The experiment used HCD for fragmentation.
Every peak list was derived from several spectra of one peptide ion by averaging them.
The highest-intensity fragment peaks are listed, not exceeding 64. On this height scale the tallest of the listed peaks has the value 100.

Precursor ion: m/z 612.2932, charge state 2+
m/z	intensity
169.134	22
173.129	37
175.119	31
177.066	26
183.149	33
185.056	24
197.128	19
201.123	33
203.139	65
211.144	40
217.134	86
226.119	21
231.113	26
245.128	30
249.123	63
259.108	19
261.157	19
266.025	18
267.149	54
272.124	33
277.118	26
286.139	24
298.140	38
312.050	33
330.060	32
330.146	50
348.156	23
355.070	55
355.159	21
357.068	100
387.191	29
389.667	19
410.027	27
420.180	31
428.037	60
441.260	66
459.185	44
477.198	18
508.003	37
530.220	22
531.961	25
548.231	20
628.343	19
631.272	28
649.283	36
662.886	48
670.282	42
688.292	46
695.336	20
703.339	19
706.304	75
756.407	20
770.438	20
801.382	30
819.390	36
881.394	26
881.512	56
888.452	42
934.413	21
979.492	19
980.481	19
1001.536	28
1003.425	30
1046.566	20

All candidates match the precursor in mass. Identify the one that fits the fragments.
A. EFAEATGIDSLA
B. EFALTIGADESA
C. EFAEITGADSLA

A fits best.

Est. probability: 0.99
Interpreted peaks:
706.304,b7
203.139,y2
249.123,a2
330.146,b3-H2O
688.292,b7-H2O
459.185,b4-H2O
649.283,b6
819.390,b8
272.124,internal AEA
801.382,b8-H2O
387.191,y4-H2O
631.272,b6-H2O
277.118,b2
286.139,internal GID
348.156,b3
530.220,b5-H2O
934.413,b9
548.231,b5
259.108,b2-H2O
477.198,b4